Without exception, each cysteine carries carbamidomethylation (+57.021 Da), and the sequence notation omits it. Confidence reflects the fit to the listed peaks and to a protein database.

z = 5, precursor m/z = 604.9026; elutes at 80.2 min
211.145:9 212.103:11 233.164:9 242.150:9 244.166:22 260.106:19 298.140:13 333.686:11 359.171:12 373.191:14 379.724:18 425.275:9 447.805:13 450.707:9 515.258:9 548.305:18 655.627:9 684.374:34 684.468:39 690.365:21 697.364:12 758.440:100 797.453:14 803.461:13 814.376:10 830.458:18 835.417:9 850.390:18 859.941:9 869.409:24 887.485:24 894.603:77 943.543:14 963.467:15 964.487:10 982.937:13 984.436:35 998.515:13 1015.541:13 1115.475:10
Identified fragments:
- y9, 984.436
- y8, 869.409
- y2, 244.166
- b7, 830.458
- b8, 943.543
- y17++, 982.937
- y6, 697.364
- internal PNF, 359.171
- b6-NH3++, 333.686
- y10, 1115.475
- b2-NH3, 211.145
- y17+++, 655.627
Peptide call: VKPNFPFLLFMRASEQMDGDNTTHPK
Confidence: probable
Modified residues: none
Monoisotopic mass: 3019.4684 Da
Matched intensity: 25%
Cleavages seen: 8 of 25
Protein's organism: Homo sapiens
Residues whose order the peaks leave open: V1-F7, F10-Q16, G19-D20, N21-H24, P25-K26
Further peaks fit a co-eluting peptide: MQIPTLLQEPLSNSLK, charge 3, m/z 604.67; its peaks: b2 260.106, b3 373.191, y5 548.305, b6 684.374, y7 758.440, y8 887.485, y9 1015.541

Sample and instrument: The sample was obtained from Homo sapiens. Sample details: strain: U2OS; treatment: untreated; time: 0 h; extract: His10-SUMO-2 conjugate purification (denaturing). The digest was prepared with trypsin. These are HCD spectra.